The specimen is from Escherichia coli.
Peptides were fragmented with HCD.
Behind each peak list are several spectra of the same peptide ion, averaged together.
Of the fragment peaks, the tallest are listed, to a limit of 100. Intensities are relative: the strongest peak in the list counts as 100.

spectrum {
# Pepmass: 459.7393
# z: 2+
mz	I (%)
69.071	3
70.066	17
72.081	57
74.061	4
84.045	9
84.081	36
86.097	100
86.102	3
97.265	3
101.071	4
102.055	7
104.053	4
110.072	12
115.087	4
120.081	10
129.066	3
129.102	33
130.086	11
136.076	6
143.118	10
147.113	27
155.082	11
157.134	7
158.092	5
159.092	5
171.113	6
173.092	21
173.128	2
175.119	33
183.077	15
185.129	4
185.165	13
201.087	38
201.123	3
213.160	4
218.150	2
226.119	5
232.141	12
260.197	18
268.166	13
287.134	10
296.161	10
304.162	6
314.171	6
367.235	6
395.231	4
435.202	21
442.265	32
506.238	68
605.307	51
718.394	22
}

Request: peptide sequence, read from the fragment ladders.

The precursor at m/z 459.7393 with charge 2+ has a neutral mass of 917.464 Da.

From a start of water plus a proton (19.018), the y ions read from the C-terminal end:
y1 175.119: +156.101 = R
y2 304.162: +129.043 = E
y3 435.202: +131.040 = M
y4 506.238: +71.036 = A
y5 605.307: +99.069 = V
y6 718.394: +113.087 = L/I
Remaining mass between the last y ion and MH+: 200.08 = tentatively A + E, or C + P, order unknown

For the b series, read from the N-terminus and start from a proton (1.007):
b2 201.087: +200.080 = tentatively A + E, or C + P, order unknown
b3 314.171: +113.084 = L/I

Putting the steps together: [200.080]LVAMER. This is not a full sequence. L is written for L/I.

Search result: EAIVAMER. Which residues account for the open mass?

200.080 Da is EA, whose residues add up to 200.080.
Total: 917.464 Da calculated, 917.464 Da from the precursor.

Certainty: 0.99
What each peak is: 72.081 (immonium V); 84.045 (immonium E-H2O); 86.097 (immonium L/I); 102.055 (a1); 104.053 (immonium M); 143.118 (int. VA-CO); 157.134 (int. AI-CO); 158.092 (y1-NH3); 171.113 (int. VA); 173.092 (a2); 175.119 (y1); 183.077 (b2-H2O); 185.129 (int. AI); 185.165 (int. IV-CO); 201.087 (b2); 213.160 (int. IV); 287.134 (y2-NH3); 296.161 (b3-H2O); 304.162 (y2); 314.171 (b3); 435.202 (y3); 506.238 (y4); 605.307 (y5); 718.394 (y6)